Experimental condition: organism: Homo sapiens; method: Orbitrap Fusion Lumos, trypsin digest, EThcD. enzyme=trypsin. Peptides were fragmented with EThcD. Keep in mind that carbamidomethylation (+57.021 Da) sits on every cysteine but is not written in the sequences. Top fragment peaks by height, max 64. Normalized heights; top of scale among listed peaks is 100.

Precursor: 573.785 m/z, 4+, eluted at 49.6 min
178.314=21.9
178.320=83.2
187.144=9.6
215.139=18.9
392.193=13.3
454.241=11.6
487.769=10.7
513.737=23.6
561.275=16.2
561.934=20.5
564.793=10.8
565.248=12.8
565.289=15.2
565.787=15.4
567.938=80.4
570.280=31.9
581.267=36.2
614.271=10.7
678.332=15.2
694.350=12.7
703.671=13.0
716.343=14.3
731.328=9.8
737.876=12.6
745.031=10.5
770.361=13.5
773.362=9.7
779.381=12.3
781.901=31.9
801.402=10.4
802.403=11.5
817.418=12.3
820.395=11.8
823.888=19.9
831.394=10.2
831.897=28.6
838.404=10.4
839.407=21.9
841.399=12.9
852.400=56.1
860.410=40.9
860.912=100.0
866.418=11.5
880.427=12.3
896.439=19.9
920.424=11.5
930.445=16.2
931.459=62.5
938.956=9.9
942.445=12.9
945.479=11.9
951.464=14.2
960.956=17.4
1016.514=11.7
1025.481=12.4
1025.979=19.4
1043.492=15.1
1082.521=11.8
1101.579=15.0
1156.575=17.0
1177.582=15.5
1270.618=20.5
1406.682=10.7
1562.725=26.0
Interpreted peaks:
781.901 → c13++
839.407 → c14++
896.439 → c15++
1025.979 → c17++ M+1
960.956 → c16++
930.445 → z15++
1025.481 → c17++
820.395 → c7
866.418 → z14++
1406.682 → c12
801.402 → y13-NH3++
731.328 → z6
Peptide call: LAMTQEELDTTRRDNEELK, highly likely
Molecular formula: C93H158N28O37S
Theoretical neutral mass: 2291.1063 Da
Intensity explained: 15%
Bond coverage: 9 of 18
Observed mass: 2291.111 Da